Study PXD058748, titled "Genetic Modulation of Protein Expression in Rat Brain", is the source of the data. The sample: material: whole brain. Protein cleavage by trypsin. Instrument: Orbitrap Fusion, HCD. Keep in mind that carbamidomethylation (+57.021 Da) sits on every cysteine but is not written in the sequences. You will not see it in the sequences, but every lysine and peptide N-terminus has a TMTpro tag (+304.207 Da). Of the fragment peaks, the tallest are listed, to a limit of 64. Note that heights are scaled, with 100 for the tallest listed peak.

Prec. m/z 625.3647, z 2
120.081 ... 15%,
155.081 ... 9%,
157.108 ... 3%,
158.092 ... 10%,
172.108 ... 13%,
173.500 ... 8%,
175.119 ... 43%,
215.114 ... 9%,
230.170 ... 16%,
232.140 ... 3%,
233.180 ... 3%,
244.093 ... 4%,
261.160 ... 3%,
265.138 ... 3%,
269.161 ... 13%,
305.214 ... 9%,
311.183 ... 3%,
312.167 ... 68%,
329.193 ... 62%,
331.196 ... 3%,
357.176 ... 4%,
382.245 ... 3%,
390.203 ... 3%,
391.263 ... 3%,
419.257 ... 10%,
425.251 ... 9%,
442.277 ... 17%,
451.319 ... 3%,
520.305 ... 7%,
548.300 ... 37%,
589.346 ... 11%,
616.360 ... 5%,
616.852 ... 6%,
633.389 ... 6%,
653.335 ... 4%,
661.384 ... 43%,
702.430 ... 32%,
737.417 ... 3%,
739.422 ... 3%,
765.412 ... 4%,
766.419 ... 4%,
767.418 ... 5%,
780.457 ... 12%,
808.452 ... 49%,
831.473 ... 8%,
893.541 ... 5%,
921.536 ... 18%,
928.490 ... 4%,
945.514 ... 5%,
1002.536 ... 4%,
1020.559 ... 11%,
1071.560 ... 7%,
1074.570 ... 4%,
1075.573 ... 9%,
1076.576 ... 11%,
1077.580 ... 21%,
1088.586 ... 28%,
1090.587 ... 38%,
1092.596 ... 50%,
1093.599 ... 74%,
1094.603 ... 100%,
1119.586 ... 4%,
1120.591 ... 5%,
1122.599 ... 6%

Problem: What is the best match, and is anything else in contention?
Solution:
1) NELFLPGR, 0.99

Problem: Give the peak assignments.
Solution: 175.119 y1, 232.140 y2, 329.193 y3, 442.277 y4, 589.346 y5, 702.430 y6, 831.473 y7, 419.257 b1, 548.300 b2, 661.384 b3, 808.452 b4, 921.536 b5, 157.108 y1-H2O, 158.092 y1-NH3, 215.114 y2-NH3, 311.183 y3-H2O, 312.167 y3-NH3, 425.251 y4-NH3, 391.263 a1, 520.305 a2, 633.389 a3, 780.457 a4, 893.541 a5, 616.360 precursor-H2O(2+), 616.852 precursor-NH3(2+), 155.081 int PG, 261.160 int LF, 390.203 int ELF, 120.081 immonium F, 305.214 tag ion